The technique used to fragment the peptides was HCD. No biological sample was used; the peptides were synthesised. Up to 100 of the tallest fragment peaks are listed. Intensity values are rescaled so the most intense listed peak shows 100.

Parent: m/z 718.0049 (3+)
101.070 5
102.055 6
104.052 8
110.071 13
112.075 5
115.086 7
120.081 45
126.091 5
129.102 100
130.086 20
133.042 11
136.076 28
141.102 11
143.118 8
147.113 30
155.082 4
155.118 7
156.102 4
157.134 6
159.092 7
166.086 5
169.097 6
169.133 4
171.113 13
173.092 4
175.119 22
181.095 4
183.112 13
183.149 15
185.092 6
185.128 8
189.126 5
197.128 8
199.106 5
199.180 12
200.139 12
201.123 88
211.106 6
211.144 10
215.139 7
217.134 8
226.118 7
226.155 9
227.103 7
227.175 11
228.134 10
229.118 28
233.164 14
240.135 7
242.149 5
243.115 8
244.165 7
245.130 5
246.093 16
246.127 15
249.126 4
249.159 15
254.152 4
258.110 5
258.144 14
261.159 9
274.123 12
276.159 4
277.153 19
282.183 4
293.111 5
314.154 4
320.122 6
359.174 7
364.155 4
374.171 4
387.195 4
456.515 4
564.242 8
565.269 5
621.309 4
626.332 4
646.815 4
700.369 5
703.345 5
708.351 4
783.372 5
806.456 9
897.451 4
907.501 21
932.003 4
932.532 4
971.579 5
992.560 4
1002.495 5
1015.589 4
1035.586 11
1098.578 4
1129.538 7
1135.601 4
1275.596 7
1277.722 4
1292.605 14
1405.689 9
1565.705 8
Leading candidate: DLMNLC[+57.0215]IYFRVYC[+57.0215]QEK [secure]
Monoisotopic mass: 2150.9951 Da
Matched intensity: 46%
Cleavages seen: 9 of 15
Neutral mass: 2150.993 Da
What each peak is: y1 = 147.11 | y2 = 276.16 | y4 = 564.24 | y5^2+ = 364.16 | y8 = 1129.54 | y8^2+ = 565.27 | y9 = 1292.61 | y9^2+ = 646.82 | y10 = 1405.69 | y10^2+ = 703.35 | y11 = 1565.71 | y11^2+ = 783.37 | b2 = 229.12 | y1-18 = 129.10 | y1-17 = 130.09 | y2-18 = 258.14 | y3-17 = 387.20 | y9-17 = 1275.60 | b2-18 = 211.11 | a2 = 201.12 | int(LMN) = 359.17 | Imm-Q = 101.07 | Imm-E = 102.06 | Imm-M = 104.05 | Imm-F = 120.08 | Imm-C(cam) = 133.04 | Imm-Y = 136.08